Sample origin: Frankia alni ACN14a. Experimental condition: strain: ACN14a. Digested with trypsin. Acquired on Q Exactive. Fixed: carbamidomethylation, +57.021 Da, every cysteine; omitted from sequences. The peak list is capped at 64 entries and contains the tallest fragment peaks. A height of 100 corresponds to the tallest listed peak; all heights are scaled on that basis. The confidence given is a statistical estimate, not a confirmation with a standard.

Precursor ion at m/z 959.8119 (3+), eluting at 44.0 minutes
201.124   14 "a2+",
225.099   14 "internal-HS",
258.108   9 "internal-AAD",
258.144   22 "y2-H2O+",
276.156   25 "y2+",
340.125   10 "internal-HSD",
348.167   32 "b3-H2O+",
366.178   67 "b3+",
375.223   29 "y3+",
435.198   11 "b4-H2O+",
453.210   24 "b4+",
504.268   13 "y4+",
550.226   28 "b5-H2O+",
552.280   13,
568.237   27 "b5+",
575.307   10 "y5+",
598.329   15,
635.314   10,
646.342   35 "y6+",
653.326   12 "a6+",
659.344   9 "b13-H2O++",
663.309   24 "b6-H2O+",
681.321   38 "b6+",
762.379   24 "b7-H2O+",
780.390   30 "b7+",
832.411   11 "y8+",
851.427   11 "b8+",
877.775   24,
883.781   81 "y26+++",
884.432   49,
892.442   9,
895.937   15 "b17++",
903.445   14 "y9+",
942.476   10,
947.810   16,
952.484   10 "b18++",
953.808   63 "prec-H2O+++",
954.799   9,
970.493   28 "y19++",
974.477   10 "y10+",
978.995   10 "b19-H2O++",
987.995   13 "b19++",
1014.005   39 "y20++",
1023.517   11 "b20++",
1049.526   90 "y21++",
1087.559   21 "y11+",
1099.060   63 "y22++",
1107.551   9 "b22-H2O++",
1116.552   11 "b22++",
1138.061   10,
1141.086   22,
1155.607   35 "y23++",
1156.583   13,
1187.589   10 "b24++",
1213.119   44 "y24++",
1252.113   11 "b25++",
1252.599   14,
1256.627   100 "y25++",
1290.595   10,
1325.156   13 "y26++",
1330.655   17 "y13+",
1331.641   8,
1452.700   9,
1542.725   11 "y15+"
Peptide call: EVHSDLVASGALRPDQDLAAADAAEVEK (confidence 0.99)
Modified residues: none
Mass error: -0.5 ppm
Backbone bonds with an ion: 19 of 27
Observed mass: 2876.414 Da